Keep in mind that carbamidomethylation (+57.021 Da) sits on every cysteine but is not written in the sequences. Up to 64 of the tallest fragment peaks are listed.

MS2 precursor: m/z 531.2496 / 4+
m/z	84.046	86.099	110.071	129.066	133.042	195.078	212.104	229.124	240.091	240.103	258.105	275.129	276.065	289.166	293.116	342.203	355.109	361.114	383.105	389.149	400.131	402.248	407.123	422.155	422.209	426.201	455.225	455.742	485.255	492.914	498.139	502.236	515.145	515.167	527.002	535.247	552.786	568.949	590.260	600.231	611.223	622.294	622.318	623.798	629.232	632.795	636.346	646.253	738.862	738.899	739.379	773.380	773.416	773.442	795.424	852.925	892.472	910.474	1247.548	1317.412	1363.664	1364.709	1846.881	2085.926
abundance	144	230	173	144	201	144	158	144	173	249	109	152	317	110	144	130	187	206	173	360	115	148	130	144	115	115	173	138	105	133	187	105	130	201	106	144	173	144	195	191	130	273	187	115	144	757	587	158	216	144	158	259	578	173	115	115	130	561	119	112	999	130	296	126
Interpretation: EQCDLLVCGHHHSFINR [99%]
Elemental formula: C89H136N30O27S2; Calculated monoisotopic mass: 2120.9633 Da; Explained intensity: 67%; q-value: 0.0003
Assignments: y11+ 1363.664; y10++ 632.795; y5+ 636.346; y6+ 773.416; y7+ 910.474; internal-CDL 389.149; internal-CD 276.065; y15-H2O+ 1846.881; y15+++ 622.294; b2-H2O+ 240.103; imm L/I 86.099; y12++ 738.862; imm C(cam) 133.042; imm H 110.071; y11+++ 455.225; y9++ 552.786; b5+ 646.253; internal-HH 275.129; y3+ 402.248; imm E-H2O 84.046; y14+++ 568.949; b5-NH3+ 629.232; y7++ 455.742; y12+++ 492.914; internal-DLL 342.203; b4-H2O+ 515.145; y7-H2O+ 892.472; y10-NH3+ 1247.548; b3-H2O+ 400.131; y10-H2O++ 623.798; y13++ 795.424; y14++ 852.925; y2+ 289.166; b2+ 258.105; precursor-NH3++++ 527.002; internal-CDLL 502.236; internal-HSFI 485.255

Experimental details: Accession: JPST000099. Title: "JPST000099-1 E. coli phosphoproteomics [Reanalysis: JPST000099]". Taxon: Escherichia coli. The protease here was trypsin. Instrument of acquisition: TripleTOF 5600.